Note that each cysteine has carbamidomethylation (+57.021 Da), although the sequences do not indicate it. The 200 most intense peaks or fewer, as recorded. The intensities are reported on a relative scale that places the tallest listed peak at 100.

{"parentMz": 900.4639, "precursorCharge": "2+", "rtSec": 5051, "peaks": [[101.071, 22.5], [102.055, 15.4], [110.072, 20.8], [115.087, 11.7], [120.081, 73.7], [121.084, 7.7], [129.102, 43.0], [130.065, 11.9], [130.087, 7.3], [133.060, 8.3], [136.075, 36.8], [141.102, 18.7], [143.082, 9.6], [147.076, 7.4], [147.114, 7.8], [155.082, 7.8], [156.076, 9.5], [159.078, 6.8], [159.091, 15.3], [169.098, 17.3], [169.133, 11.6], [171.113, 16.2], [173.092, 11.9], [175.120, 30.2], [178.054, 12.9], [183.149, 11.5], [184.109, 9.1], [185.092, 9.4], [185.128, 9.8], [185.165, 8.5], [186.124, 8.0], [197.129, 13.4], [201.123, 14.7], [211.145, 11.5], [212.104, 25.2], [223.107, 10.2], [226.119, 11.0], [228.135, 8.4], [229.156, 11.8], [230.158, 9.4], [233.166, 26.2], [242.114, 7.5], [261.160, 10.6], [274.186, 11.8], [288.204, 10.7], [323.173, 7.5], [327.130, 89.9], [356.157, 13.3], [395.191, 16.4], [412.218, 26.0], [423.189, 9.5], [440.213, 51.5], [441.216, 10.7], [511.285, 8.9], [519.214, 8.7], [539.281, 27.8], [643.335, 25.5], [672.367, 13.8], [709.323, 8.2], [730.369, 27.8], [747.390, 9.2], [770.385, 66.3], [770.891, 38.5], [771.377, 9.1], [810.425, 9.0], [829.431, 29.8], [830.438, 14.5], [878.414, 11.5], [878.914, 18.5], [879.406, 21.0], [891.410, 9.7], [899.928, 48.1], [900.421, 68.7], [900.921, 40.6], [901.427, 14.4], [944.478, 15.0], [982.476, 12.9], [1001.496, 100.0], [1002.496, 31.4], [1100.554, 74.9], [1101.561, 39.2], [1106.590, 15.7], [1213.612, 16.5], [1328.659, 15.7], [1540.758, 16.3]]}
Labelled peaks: 102.06 = immonium E, 120.08 = immonium F, 121.08 = immonium F M+1, 175.12 = y1, 233.17 = a2, 261.16 = b2, 288.20 = y2, 327.13 = int PND, 440.21 = int LPND, 441.22 = int LPND M+1, 539.28 = int PNDIV, 643.34 = y5, 730.37 = y6, 770.39 = y14++, 770.89 = y14++ M+1, 829.43 = y7, 830.44 = y7 M+1, 944.48 = y8, 1001.50 = y9, 1002.50 = y9 M+1, 1100.55 = y10, 1101.56 = y10 M+1, 1328.66 = y12
Suggested sequence: FLPNDIVGDVSPEELR (99%)
Molecular formula: C80H126N20O27; Theoretical neutral mass: 1798.9101 Da; Matched intensity: 47%; Bonds covered: 10 of 15; Order taken from the database: F1-L2, P3-N4, D5-I6, P12-E14

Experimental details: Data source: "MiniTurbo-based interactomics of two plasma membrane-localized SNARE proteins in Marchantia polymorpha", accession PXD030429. Sample: Marchantia polymorpha. Protease used: trypsin. Note that the data were acquired on Q Exactive with HCD fragmentation.